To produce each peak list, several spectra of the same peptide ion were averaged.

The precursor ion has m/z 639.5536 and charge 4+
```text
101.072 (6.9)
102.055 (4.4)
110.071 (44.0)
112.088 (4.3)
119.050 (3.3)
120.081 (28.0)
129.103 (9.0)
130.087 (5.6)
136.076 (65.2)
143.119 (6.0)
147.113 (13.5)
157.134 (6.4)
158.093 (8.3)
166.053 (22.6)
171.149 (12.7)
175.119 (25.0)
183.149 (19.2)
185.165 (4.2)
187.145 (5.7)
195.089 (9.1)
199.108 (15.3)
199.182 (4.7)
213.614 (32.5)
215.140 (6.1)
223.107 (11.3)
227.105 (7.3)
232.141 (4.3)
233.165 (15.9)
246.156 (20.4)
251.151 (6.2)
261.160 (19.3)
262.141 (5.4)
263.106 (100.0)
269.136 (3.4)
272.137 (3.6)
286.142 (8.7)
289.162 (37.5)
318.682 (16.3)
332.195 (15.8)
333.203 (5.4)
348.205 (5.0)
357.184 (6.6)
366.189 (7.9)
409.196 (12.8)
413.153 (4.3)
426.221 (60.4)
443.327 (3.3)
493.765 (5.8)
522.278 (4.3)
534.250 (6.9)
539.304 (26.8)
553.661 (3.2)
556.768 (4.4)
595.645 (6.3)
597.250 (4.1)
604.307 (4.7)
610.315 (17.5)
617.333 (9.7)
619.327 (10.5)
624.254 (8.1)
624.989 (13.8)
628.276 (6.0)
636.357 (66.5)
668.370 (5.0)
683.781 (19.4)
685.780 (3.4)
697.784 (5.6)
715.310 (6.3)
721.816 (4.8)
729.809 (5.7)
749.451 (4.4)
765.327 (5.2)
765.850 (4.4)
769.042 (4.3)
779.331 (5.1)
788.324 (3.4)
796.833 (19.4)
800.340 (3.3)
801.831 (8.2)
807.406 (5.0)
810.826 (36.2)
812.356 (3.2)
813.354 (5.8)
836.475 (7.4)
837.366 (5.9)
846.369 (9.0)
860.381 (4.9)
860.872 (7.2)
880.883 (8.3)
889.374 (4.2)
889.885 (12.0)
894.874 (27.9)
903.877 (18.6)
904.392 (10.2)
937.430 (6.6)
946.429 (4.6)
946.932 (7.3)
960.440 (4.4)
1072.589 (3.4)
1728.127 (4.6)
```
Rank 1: YSDNGSTLSAVNFPEVSLPLHGGR with a potassium ion in place of a proton (+37.956 Da) (unlocalised), probability 90%
Protein match: D-3-phosphoglycerate dehydrogenase (serA, P0A9T0); Residues: 315-338; Protein's organism: Escherichia coli
Peak labels:
y1: 175.12
y2: 232.14
y3: 289.16
y4: 426.22
y4++: 213.61
y5: 539.30
y6: 636.36
y6++: 318.68
y8: 836.48
y22+++: 769.04
y1-NH3: 158.09
y3-NH3: 272.14
y4-NH3: 409.20
y5-NH3: 522.28
y6-NH3: 619.33
a2: 223.11
internal PLH: 348.21
imm H: 110.07
imm R-NH3: 112.09
imm F: 120.08
imm Y: 136.08

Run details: This one is from Escherichia coli. Peptide fragmentation: HCD.